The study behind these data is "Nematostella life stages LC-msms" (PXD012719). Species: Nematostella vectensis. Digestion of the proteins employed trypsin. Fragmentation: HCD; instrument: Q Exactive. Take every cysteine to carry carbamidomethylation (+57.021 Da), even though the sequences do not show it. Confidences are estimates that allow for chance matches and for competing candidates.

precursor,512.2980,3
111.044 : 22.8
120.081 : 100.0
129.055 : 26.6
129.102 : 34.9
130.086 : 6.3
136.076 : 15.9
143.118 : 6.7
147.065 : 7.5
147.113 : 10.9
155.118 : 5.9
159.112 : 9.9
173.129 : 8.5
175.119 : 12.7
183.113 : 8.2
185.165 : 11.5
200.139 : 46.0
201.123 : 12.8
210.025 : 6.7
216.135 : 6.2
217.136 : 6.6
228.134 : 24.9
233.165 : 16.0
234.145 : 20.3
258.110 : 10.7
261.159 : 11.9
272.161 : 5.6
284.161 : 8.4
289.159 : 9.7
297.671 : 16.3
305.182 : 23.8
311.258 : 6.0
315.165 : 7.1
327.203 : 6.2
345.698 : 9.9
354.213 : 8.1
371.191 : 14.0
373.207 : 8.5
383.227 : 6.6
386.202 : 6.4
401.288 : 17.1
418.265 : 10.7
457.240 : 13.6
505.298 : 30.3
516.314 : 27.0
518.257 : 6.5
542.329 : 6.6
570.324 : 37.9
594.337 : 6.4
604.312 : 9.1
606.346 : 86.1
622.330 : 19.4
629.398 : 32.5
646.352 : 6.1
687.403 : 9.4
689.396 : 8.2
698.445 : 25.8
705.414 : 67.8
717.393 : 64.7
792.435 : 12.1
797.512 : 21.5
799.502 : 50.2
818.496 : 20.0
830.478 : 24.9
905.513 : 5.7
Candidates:
#1 AKDAAIFLVTSLASK | 99%
Molecular formula: C70H119N17O21; Theoretical neutral mass: 1533.8766 Da; Mass error: -2.9 ppm; Intensity explained: 60%; Cleavages seen: 13 of 14; Observed mass: 1533.872 Da; Order taken from the database: A1-K2
Marked peaks: 147.113 y1+, 234.145 y2+, 305.182 y3+, 418.265 y4+, 505.298 y5+, 606.346 y6+, 705.414 y7+, 818.496 y8+, 200.139 b2+, 315.165 b3+, 386.202 b4+, 457.240 b5+, 570.324 b6+, 717.393 b7+, 830.478 b8+, 129.102 y1-H2O+, 130.086 y1-NH3+, 216.135 y2-H2O+, 201.123 y4-NH3++, 687.403 y7-H2O+, 183.113 b2-NH3+, 542.329 a6+, 689.396 a7+, 233.165 int IF-CO, 258.110 int DAA, 261.159 int IF, 272.161 int SLA, 371.191 int DAAI, 373.207 int TSLA, 120.081 F immonium